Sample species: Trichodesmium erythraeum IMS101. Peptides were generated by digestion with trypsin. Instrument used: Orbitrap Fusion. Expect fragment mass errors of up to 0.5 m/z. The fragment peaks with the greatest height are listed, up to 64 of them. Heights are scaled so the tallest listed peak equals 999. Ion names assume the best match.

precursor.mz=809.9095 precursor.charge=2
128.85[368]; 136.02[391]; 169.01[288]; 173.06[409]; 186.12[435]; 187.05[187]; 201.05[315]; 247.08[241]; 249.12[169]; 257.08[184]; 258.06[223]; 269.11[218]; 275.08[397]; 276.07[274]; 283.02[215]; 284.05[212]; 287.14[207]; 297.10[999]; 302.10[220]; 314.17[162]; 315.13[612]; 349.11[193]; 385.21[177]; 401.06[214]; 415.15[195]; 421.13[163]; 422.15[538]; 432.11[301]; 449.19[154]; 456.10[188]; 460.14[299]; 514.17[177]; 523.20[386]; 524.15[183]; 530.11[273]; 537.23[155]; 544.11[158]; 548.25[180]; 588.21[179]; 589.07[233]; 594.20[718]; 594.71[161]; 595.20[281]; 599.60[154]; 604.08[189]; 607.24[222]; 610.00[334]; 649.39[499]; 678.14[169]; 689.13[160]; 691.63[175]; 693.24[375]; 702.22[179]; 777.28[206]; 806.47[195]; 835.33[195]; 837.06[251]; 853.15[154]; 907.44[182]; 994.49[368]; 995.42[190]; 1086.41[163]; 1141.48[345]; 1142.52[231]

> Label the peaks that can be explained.
275.08 y2 +QK
422.15 y3 +F
523.20 y4 +T
594.20 y5 +A
693.24 y6 +V
806.47 y7 +I
907.44 y8 +T
994.49 y9 +S
1141.48 y10 +F
315.13 b3 +EGQ
257.08 y2-H2O
258.06 y2-NH3
169.01 b2-H2O
297.10 b3-H2O
460.14 b4-H2O
607.24 b5-H2O
287.14 a3
136.02 Y immonium
995.42 y9 isotope
1142.52 y10 isotope

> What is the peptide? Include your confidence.
EGQYFSTIVATFQK, 99%

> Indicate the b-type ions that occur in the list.
b3.

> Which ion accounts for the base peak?
The annotation at m/z 297.10 is b3-H2O, which stands for the first 3 residues (EGQ), charge 1+ after loss of water.

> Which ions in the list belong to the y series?
y2, y3, y4, y5, y6, y7, y8, y9 and y10.